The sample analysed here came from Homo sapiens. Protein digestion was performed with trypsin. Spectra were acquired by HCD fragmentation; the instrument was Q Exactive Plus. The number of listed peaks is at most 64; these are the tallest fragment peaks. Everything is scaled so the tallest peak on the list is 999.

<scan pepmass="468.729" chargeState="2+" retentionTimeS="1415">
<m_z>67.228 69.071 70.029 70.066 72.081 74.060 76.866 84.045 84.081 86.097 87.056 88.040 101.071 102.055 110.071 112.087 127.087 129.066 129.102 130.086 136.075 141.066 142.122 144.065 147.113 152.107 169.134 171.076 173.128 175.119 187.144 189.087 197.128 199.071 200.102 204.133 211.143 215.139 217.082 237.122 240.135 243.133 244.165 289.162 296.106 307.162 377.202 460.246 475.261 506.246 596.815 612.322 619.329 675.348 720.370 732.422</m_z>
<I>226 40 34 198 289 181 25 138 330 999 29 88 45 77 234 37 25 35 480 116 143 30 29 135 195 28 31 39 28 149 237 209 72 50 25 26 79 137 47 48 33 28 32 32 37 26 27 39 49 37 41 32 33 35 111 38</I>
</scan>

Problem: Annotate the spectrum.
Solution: {"y1": 147.11, "y3": 377.20, "y4": 506.25, "y5": 619.33, "b2": 217.08, "y1-H2O": 129.10, "y1-NH3": 130.09, "b2-H2O": 199.07, "a1": 88.04, "a2": 189.09, "immonium T": 74.06, "immonium E-H2O": 84.05, "immonium K-NH3": 84.08, "immonium L/I": 86.10, "immonium E": 102.06}

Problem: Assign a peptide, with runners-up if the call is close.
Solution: DTTLETEK
Match confidence: 0.99

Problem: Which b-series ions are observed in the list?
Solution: b2.

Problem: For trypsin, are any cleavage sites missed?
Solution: Count: 0.